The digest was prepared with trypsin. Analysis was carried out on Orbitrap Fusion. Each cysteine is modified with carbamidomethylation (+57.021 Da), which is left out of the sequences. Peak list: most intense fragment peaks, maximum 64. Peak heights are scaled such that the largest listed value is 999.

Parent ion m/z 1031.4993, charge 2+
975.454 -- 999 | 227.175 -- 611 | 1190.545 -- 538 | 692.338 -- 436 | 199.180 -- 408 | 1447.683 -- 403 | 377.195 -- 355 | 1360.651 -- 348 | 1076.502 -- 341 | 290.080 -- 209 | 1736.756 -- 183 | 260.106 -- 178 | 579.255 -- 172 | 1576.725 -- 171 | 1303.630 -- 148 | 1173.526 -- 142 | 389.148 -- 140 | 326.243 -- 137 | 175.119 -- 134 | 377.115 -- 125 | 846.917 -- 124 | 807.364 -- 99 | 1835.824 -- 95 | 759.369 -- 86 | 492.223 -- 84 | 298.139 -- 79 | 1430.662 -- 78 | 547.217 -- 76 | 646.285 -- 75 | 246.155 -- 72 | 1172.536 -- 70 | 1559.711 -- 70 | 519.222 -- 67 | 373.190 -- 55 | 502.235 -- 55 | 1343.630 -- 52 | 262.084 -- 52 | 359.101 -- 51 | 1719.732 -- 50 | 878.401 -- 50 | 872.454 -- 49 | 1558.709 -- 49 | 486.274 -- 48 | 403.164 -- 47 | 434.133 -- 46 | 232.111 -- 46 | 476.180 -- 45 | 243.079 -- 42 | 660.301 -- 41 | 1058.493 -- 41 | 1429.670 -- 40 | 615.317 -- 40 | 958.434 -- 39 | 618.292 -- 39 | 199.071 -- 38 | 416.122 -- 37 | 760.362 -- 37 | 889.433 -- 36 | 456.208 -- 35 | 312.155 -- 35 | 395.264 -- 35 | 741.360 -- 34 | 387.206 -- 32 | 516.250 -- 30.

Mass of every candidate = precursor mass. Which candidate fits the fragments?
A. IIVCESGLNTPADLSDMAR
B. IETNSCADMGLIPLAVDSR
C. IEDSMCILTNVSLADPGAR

Answer: A
b and y ions matched in the spectrum: 23 for A, 2 for B and 2 for C.

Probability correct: 0.99
Interpreted peaks: y1 = 175.119; a2 = 199.180; b2 = 227.175; int VC-CO = 232.111; y2 = 246.155; int VC = 260.106; int CE-CO = 262.084; int CE = 290.080; b3 = 326.243; int CES-H2O = 359.101; int IVC = 373.190; int CES = 377.115; y3 = 377.195; int VCE = 389.148; int CESG = 434.133; int VCES = 476.180; b4 = 486.274; y4 = 492.223; int IVCE = 502.235; y5 = 579.255; b5 = 615.317; y6 = 692.338; b7-H2O = 741.360; b7 = 759.369; y7 = 807.364; b8 = 872.454; y8 = 878.401; y9-NH3 = 958.434; y9 = 975.454; y10-H2O = 1058.493; y10 = 1076.502; y11-H2O = 1172.536; y11-NH3 = 1173.526; y11 = 1190.545; y12 = 1303.630; y13-NH3 = 1343.630; y13 = 1360.651; y14-H2O = 1429.670; y14-NH3 = 1430.662; y14 = 1447.683; y15-H2O = 1558.709; y15-NH3 = 1559.711; y15 = 1576.725; y16-NH3 = 1719.732; y16 = 1736.756; y17 = 1835.824